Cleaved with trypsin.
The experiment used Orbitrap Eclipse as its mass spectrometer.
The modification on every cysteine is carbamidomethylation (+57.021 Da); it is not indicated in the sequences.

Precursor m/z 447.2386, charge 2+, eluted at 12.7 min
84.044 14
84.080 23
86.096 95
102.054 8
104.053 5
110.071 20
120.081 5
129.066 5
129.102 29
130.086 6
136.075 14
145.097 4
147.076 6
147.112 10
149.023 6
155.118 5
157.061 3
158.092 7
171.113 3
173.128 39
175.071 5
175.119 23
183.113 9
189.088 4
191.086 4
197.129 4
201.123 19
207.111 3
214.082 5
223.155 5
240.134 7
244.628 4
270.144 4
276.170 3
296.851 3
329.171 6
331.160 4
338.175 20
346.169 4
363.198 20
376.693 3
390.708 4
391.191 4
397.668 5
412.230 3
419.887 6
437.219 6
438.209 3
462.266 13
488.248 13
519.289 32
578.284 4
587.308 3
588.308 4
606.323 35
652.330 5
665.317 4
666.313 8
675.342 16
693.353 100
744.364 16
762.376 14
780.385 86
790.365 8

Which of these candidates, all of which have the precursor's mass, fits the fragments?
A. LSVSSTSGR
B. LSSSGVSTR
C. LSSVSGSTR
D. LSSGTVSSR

Choice B, LSSSGVSTR.

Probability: 0.99
Peak identities:
- y1+ +R, 175.119
- y2+ +T, 276.170
- y3+ +S, 363.198
- y4+ +V, 462.266
- y5+ +G, 519.289
- y6+ +S, 606.323
- y7+ +S, 693.353
- y8+ +S, 780.385
- b2+ +LS, 201.123
- y1-NH3+, 158.092
- y3-NH3+, 346.169
- y6-H2O+, 588.308
- y7-H2O+, 675.342
- y7-H2O++, 338.175
- y8-H2O+, 762.376
- b2-H2O+, 183.113
- b3-H2O+, 270.144
- a2+, 173.128
- int. SS-CO, 147.076
- int. SS-H2O, 157.061
- int. SS, 175.071
- int. ST, 189.088
- int. SSGV, 331.160
- Imm-L/I, 86.096